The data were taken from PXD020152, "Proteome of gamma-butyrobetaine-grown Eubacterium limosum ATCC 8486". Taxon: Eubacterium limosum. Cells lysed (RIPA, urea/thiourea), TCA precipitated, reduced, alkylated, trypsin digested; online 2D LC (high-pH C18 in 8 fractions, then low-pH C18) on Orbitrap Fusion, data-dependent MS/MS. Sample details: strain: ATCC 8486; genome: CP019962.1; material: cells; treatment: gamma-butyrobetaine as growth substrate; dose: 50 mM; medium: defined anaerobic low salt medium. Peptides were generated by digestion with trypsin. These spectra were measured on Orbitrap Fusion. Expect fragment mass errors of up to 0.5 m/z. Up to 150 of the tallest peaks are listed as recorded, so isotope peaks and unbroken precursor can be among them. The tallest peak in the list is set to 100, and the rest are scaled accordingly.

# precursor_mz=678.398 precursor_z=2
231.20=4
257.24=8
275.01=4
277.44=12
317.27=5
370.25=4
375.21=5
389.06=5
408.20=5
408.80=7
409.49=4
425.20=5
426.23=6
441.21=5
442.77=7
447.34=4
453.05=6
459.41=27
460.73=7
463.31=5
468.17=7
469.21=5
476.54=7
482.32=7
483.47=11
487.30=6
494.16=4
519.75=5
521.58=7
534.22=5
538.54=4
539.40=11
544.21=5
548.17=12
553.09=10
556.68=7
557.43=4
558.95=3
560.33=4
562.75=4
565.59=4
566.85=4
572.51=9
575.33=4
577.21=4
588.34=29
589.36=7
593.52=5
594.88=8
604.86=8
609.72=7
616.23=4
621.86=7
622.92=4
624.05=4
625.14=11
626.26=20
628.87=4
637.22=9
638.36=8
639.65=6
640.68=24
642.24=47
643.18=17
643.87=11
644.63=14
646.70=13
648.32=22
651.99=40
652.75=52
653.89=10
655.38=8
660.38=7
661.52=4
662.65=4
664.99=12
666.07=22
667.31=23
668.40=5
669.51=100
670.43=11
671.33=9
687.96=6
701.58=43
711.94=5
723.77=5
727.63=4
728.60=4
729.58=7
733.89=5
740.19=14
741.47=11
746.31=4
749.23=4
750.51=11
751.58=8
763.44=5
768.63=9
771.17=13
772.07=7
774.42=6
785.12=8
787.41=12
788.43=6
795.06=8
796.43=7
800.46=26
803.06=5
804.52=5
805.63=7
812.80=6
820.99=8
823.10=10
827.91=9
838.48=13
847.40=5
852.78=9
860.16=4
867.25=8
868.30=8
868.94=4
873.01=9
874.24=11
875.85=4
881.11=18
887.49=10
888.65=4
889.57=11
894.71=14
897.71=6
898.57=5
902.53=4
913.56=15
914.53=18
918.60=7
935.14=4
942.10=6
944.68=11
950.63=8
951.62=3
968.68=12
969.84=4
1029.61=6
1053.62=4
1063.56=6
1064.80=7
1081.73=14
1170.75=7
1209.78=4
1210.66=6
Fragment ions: p-H2O(2+) (669.51), y6 (701.58), y5 (588.34), y4 (459.41), y7 (800.46), y8 (913.56), b11 (1081.73), b10 (968.68), b8-H2O (750.51), b6-NH3 (539.40), b8 (768.63), b7 (655.38), y2-H2O (257.24), b10-H2O (950.63), y11 (1170.75), y5 isotope (589.36), b5-NH3 (426.23), b5-H2O (425.20), b12 (1209.78), b10 isotope (969.84)
Sequence: ANGSLLVLEALQK
How sure: 99%
PTMs: none | Formula: C60H106N16O19 | Calculated mass: 1354.7820 Da | Share of listed intensity explained: 24% | Bond coverage: 9 of 12 | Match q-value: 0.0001 | Neutral mass: 1354.781 Da